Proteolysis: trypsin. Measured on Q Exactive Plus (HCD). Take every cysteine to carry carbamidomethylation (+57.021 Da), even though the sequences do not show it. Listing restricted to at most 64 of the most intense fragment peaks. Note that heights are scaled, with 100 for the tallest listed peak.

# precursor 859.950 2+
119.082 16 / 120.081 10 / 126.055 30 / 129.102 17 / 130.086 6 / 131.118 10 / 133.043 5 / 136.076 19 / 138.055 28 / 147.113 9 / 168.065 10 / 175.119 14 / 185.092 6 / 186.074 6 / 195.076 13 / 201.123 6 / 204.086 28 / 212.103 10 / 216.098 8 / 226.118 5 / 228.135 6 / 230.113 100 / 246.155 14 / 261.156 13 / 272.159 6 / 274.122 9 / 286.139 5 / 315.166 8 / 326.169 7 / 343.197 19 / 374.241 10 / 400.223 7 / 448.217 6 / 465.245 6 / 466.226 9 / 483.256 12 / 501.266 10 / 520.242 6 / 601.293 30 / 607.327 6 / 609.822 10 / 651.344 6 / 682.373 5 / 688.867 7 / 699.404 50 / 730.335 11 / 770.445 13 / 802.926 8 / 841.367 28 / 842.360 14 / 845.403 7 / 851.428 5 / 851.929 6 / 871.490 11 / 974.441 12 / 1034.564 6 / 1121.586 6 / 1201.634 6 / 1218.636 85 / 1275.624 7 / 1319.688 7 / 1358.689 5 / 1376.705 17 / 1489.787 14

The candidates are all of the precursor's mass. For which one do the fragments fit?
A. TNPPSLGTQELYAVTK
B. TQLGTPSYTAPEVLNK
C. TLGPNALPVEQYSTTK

TQLGTPSYTAPEVLNK, listed as B. Matched b and y ion counts: 2 for A, 17 for B and 3 for C.

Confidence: 99%
Ions assigned: 129.102 (y1-H2O+) | 130.086 (y1-NH3+) | 136.076 (immonium Y) | 147.113 (y1+) | 185.092 (PS internal) | 212.103 (b2-H2O+) | 228.135 (LN internal) | 230.113 (b2+) | 261.156 (y2+) | 272.159 (LGT internal) | 286.139 (TPS internal) | 326.169 (b3-NH3+) | 343.197 (b3+) | 374.241 (y3+) | 400.223 (b4+) | 483.256 (b5-H2O+) | 501.266 (b5+) | 520.242 (PSYTA internal) | 609.822 (y11++) | 651.344 (y12-H2O++) | 682.373 (y6-NH3+) | 699.404 (y6+) | 770.445 (y7+) | 871.490 (y8+) | 1034.564 (y9+) | 1121.586 (y10+) | 1218.636 (y11+) | 1319.688 (y12+) | 1358.689 (y13-H2O+) | 1376.705 (y13+) | 1489.787 (y14+)